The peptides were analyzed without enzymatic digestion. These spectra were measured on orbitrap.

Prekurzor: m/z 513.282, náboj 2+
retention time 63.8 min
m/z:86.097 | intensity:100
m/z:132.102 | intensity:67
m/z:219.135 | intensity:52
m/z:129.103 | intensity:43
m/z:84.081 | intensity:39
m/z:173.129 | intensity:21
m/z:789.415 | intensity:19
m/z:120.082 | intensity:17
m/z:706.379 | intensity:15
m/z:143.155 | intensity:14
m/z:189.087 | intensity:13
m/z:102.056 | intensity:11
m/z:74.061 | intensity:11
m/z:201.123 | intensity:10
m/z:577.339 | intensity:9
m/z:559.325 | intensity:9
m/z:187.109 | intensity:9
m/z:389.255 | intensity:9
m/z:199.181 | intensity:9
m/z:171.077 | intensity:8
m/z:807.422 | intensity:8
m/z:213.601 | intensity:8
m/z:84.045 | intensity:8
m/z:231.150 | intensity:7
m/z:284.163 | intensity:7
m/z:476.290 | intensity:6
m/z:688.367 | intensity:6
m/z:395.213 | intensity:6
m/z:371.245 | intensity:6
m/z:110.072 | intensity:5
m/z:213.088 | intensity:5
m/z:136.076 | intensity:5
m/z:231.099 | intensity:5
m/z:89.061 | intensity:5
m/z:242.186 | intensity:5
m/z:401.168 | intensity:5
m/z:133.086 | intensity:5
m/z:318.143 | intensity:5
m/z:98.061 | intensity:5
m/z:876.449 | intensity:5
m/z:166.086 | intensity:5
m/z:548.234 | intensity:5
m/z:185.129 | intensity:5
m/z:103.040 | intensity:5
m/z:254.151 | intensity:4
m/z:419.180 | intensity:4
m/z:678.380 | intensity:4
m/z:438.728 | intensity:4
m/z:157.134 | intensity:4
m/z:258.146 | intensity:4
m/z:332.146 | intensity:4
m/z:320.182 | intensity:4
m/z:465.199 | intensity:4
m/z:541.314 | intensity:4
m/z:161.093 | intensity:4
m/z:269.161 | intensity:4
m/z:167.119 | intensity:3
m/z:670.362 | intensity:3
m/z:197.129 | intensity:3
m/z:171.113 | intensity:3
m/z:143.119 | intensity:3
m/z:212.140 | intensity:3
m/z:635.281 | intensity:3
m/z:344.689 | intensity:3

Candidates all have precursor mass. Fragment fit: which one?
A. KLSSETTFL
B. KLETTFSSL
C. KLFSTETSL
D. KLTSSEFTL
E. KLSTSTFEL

Option C. b and y ions matched: 2 for A, 4 for B, 9 for C, 2 for D and 2 for E.

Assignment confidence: 0.99
Assignments: 74.061 is imm(T); 84.045 is imm(E-18); 84.081 is imm(K-17); 86.097 is imm(L/I); 102.056 is imm(E); 120.082 is imm(F); 132.102 is y1; 161.093 is internal ST-28; 171.077 is internal ST-18; 189.087 is internal ST; 201.123 is y2-18; 213.088 is internal TE-18; 219.135 is y2; 231.099 is internal TE; 242.186 is b2; 320.182 is y3; 332.146 is internal TET; 344.689 is b6-18(2+); 371.245 is b3-18; 389.255 is b3; 395.213 is b7-18(2+); 419.180 is internal STET; 438.728 is b8-18(2+); 465.199 is internal FSTE; 476.290 is b4; 559.325 is b5-18; 577.339 is b5; 678.380 is a6; 688.367 is b6-18; 706.379 is b6; 789.415 is b7-18; 807.422 is b7; 876.449 is b8-18